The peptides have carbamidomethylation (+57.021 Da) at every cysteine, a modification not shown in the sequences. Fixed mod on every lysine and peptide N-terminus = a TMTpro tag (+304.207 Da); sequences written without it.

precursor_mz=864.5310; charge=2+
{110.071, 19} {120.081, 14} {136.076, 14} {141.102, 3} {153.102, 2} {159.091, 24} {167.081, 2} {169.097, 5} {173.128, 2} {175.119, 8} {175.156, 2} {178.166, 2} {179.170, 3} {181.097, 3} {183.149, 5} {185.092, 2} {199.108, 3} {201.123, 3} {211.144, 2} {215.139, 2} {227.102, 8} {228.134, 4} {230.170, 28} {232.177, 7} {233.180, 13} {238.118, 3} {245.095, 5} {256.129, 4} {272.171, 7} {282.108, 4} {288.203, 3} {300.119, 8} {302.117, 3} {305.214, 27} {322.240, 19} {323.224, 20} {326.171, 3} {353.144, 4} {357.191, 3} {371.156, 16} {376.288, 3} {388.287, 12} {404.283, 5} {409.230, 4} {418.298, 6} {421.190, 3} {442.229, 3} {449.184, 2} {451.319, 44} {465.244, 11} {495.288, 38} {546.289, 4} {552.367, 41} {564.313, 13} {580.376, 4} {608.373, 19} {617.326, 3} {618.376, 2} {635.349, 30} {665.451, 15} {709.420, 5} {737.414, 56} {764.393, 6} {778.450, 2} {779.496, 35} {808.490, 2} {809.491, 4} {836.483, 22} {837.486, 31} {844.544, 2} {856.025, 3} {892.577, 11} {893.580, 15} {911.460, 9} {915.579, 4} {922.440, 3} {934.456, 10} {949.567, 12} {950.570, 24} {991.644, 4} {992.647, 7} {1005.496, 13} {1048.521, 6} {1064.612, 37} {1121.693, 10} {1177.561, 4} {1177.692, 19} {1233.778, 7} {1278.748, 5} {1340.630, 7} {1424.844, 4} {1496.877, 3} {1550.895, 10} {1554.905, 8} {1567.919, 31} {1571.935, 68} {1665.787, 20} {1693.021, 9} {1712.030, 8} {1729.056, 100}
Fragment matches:
y1+ 451.319
y2+ 552.367
y3+ 665.451
y4+ 779.496
y5+ 892.577
y6+ 991.644
y8+ 1233.778
b1+ 495.288
b2+ 608.373
b3+ 737.414
b4+ 836.483
b5+ 949.567
a2+ 580.376
a3+ 709.420
a4+ 808.490
parent-NH3++ 856.025
imm W 159.091
whole tag 305.214
Best match: W(kyn)LEVINITK (fairly high)
Chemical formula: C68[13C]14H136N14[15N]4O21; Mass error: -0.2 ppm; Intensity explained: 30%; Cleavages seen: 8 of 8; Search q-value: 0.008; Protein's organism: Python bivittatus; Stretches of unproven order: none

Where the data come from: The sample was obtained from Python bivittatus. Digestion enzyme: trypsin. Spectrometer: Q Exactive HF-X. Processing: isotope clusters collapsed and converted to charge 1; other peaks left as measured.